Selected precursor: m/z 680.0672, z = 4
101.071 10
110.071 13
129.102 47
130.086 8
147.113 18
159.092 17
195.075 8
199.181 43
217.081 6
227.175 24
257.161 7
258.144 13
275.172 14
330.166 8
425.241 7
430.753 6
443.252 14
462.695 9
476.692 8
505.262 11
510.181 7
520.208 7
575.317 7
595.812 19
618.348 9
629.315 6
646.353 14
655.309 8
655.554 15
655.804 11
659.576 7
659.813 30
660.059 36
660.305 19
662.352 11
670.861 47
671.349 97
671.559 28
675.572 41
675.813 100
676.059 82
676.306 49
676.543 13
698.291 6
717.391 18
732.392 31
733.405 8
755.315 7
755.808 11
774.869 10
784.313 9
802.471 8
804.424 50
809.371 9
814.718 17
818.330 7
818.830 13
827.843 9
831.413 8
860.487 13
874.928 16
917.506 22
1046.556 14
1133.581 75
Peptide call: QM[Oxidation]GGHFGTHSLNEDGSWKNLTEQK
Confidence: firm
Not ruled out: none
Formula: C115H173N35O40S; Theoretical neutral mass: 2716.2300 Da; Precursor error: +3.6 ppm; Intensity explained: 55%; Bond coverage: 14 of 23; Source protein: 3-methyl-2-oxobutanoate dehydrogenase (2-methylpropanoyl-transferring) (Celly_2779, F0RB19); Location: 113-136; Taxon: Cellulophaga lytica; Precursor neutral mass: 2716.240 Da
Assignments: 101.071 (a1), 110.071 (Imm-H), 129.102 (y1-H2O), 130.086 (y1-NH3), 147.113 (y1), 159.092 (Imm-W), 257.161 (y2-H2O), 258.144 (y2-NH3), 275.172 (y2), 430.753 (y7²⁺), 476.692 (b9-NH3²⁺), 505.262 (y4), 510.181 (b5-NH3), 520.208 (b10-NH3²⁺), 595.812 (y10²⁺), 618.348 (y5), 629.315 (y16³⁺), 675.572 (precursor-H2O⁴⁺), 675.813 (precursor-NH3⁴⁺), 676.059 (precursor-NH3⁴⁺ 13C), 676.306 (precursor-NH3⁴⁺ 13C2), 698.291 (b13-NH3²⁺), 732.392 (y6), 755.315 (b14-H2O²⁺), 755.808 (b14-NH3²⁺), 774.869 (y13²⁺), 784.313 (b15-NH3²⁺), 814.718 (y22³⁺), 827.843 (b16-NH3²⁺), 831.413 (y14²⁺), 860.487 (y7), 874.928 (y15²⁺), 1046.556 (y8), 1133.581 (y9)

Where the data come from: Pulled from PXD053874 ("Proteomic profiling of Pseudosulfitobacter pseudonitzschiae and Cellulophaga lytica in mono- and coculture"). Species in the dataset: Cellulophaga lytica and Pseudosulfitobacter pseudonitzschiae. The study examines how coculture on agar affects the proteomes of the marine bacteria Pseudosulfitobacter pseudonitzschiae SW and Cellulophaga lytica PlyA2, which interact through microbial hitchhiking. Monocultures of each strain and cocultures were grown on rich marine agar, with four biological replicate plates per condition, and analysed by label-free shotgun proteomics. Sample details: material: cells from agar colonies; medium: RMAR agar (1.2% agar). Digested with trypsin. Setup: Orbitrap Exploris 480, HCD.